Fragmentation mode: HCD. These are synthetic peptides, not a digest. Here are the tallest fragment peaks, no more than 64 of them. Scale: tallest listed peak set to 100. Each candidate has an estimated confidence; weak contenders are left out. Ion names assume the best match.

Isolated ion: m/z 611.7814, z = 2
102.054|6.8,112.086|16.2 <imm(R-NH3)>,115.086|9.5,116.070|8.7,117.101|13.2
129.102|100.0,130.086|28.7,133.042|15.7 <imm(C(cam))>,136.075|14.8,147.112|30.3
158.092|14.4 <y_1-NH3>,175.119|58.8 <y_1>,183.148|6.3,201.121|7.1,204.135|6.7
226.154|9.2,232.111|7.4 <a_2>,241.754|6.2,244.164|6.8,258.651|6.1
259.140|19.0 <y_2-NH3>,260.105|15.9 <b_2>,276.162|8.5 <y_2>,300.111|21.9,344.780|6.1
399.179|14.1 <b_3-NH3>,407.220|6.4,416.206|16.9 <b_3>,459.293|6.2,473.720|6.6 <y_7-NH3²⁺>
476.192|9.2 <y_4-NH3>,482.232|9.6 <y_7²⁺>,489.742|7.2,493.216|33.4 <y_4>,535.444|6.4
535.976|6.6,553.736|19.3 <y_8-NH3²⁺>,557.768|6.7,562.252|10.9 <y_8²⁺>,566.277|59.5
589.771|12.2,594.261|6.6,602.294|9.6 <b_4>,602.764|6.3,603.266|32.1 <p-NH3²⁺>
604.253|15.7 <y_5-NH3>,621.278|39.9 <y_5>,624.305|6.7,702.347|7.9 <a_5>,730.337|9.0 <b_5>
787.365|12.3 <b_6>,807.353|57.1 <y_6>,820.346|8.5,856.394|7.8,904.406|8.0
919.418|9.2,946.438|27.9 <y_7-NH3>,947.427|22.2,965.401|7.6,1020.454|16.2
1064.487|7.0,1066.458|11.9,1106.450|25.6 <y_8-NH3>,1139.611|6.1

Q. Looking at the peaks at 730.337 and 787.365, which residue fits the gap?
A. With a residue mass of 57.021, glycine (G) matches the gap of 57.028.

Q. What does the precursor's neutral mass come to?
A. A neutral mass of 1221.548 Da follows from (m/z − 1.00728) × 2.

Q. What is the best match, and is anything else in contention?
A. VC(cam)RWQGC(cam)TR
Probability correct: 99%

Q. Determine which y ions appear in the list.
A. y1, y2, y4, y5, y6, y7 and y8.